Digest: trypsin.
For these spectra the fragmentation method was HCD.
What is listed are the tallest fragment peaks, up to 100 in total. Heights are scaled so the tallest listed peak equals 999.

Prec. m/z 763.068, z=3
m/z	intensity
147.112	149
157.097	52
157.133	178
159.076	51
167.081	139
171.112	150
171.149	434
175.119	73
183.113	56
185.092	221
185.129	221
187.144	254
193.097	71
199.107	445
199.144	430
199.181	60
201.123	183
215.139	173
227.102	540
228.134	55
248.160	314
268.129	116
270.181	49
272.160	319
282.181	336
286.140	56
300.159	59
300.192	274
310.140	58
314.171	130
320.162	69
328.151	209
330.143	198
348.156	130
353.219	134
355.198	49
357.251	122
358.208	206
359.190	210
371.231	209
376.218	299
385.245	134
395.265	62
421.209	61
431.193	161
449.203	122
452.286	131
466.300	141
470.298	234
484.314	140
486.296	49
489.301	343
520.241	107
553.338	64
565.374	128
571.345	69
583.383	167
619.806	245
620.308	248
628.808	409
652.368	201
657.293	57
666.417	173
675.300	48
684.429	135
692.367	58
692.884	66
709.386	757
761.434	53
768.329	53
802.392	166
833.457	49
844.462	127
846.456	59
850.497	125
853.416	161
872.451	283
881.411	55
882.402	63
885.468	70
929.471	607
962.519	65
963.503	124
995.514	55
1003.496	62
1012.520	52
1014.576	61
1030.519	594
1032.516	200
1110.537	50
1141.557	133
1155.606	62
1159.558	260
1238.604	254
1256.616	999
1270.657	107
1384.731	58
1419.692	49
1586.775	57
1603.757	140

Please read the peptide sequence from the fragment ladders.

Neutral mass 2286.182 Da (precursor m/z 763.068, 3+).

With water plus a proton (19.018) as the starting point, the y ladder from the C-terminus reads:
y1 147.112: +128.094 = K
y2 248.160: +101.048 = T
y3 376.218: +128.058 = Q
y4 489.301: +113.083 = L/I
y5 652.368: +163.067 = Y
y6 709.386: +57.018 = G
y7 872.451: +163.065 = Y
y8 929.471: +57.020 = G
y9 1030.519: +101.048 = T
y10 1159.558: +129.039 = E
y11 1256.616: +97.058 = P
y12 1419.692: +163.076 = Y
From the final y ion to the whole peptide (MH+): 867.50 = residues not identified by this step

Reading from the N-terminal end, the b series starts at a proton (1.007):
b2 199.144: +198.137 = possibly V + V
b3 300.192: +101.048 = T
b5 470.298: +170.106 = a mass that would fit A + V, or G + L/I
b6 583.383: +113.085 = L/I
b7 684.429: +101.046 = T

Joining the ladders at b 684.429 and y 1419.692: 184.08 = a mass that would fit P + S

Partial sequence: (198.137 Da)T(170.106 Da)LT(184.08 Da)YPETGYGYLQTK. L stands for leucine or isoleucine, which have the same mass.

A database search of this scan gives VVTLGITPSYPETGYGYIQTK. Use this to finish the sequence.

198.137 = VV (calculated 198.137)
170.106 = LG (calculated 170.106)
184.08 = PS (calculated 184.085)
The peptide's calculated mass is 2286.178 Da.

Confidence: 99%
Ion assignments: 147.112 y1 | 157.097 PS-CO internal | 159.076 TG internal | 167.081 PS-H2O internal | 171.112 LG internal | 171.149 a2 | 183.113 VT-H2O internal | 185.092 PS internal | 187.144 TL-CO internal | 199.107 TP internal | 199.144 b2 | 201.123 VT internal | 215.139 TL internal | 227.102 PE internal | 248.160 y2 | 268.129 TPS-H2O internal | 272.160 TLG internal | 282.181 b3-H2O | 286.140 TPS internal | 300.192 b3 | 310.140 PET-H2O internal | 328.151 PET internal | 330.143 PSY-H2O internal | 348.156 PSY internal | 355.198 y6++ | 358.208 y3-H2O | 359.190 y3-NH3 | 371.231 VTLG internal | 376.218 y3 | 385.245 TLGI internal | 395.265 b4-H2O | 449.203 TPSY internal | 452.286 b5-H2O | 470.298 b5 | 489.301 y4 | 565.374 b6-H2O | 583.383 b6 | 619.806 y11-H2O++ | 620.308 y11-H2O++ M+1 | 628.808 y11++ | 652.368 y5 | 666.417 b7-H2O | 675.300 PSYPET internal | 684.429 b7 | 692.367 y6-NH3 | 709.386 y6 | 802.392 y14++ | 850.497 b9-H2O | 872.451 y7 | 929.471 y8 | 1012.520 y9-H2O | 1030.519 y9 | 1141.557 y10-H2O | 1159.558 y10 | 1238.604 y11-H2O | 1256.616 y11 | 1419.692 y12 | 1603.757 y14